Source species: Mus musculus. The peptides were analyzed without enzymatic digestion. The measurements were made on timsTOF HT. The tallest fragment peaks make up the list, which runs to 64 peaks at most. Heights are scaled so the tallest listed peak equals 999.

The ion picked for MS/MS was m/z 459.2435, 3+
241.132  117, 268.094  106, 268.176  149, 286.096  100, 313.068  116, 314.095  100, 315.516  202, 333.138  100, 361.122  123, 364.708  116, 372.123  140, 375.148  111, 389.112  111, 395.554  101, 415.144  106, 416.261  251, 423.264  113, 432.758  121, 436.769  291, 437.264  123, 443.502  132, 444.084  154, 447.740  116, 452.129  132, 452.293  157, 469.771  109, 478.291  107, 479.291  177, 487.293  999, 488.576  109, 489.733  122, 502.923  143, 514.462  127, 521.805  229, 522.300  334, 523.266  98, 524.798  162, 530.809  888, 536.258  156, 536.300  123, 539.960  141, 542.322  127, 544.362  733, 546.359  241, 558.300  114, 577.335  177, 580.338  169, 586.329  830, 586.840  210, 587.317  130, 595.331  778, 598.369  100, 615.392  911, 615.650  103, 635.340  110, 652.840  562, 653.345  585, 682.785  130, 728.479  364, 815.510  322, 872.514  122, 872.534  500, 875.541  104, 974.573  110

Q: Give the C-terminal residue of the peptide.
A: Glutamine, written Q.

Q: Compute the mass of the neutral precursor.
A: Mass (neutral) 1374.709 Da, computed as (m/z − 1.00728) × 3.

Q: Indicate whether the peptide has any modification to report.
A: No, none to report.

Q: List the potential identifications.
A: ADESTGSIAKRLQ (confident)

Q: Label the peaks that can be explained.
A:
y3 +RLQ 416.261
y4 +K 544.362
y5 +A 615.392
y6 +I 728.479
y7 +S 815.510
y8 +G 872.534
y8^2+ 436.769
y9^2+ +T 487.293
y10^2+ +S 530.809
y11^2+ +E 595.331
y12^2+ +D 652.840
y5-17 598.369
y9-18^2+ 478.291
y10-18^2+ 521.805
y10-17^2+ 522.300
y11-18^2+ 586.329
internal-STGS 333.138
internal-ESTG 375.148
y12^2+ M+1 653.345